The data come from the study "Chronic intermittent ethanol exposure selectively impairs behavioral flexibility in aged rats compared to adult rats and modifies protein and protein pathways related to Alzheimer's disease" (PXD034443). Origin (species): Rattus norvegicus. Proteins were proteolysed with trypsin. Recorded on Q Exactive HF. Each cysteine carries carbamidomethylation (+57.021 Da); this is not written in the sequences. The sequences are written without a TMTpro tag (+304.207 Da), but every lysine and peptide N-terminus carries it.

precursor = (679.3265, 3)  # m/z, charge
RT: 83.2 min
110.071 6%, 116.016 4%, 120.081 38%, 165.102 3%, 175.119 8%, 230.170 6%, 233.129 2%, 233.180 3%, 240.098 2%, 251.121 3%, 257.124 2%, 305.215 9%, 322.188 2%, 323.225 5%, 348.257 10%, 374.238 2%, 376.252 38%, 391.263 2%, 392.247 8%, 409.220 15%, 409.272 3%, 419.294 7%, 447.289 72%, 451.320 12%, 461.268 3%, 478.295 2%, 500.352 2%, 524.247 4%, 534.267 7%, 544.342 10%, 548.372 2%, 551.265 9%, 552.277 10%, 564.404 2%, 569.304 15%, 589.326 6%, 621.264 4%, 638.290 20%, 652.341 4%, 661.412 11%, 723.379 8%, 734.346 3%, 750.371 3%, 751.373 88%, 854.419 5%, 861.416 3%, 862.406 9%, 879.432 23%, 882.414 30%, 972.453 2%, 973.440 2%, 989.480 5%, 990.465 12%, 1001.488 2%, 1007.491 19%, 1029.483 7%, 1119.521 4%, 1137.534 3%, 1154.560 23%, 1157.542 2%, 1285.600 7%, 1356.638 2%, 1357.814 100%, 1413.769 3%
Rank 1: SCQAMFQQINDSFR
Confidence in the match: 99%
Modified residues: only the fixed ones
Chemical formula: C80[13C]7H135N23[15N]2O27S2
Monoisotopic mass: 2034.9576 Da
Mass error: +0.0 ppm
Intensity explained: 52%
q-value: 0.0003
From protein: Enhancer of mRNA-decapping protein 4 (Edc4, Q3ZAV8)
Marked peaks:
- 175.119: y1
- 322.188: y2
- 409.220: y3
- 524.247: y4
- 638.290: y5
- 879.432: y7
- 1007.491: y8
- 1154.560: y9
- 1356.638: y11
- 392.247: b1
- 552.277: b2
- 751.373: b4
- 882.414: b5
- 1029.483: b6
- 1157.542: b7
- 1285.600: b8
- 621.264: y5-NH3
- 861.416: y7-H2O
- 862.406: y7-NH3
- 989.480: y8-H2O
- 990.465: y8-NH3
- 1137.534: y9-NH3
- 534.267: b2-H2O
- 734.346: b4-NH3
- 652.341: a3
- 723.379: a4
- 854.419: a5
- 1001.488: a6
- 257.124: internal-QQ
- 120.081: imm. F
- 305.215: whole tag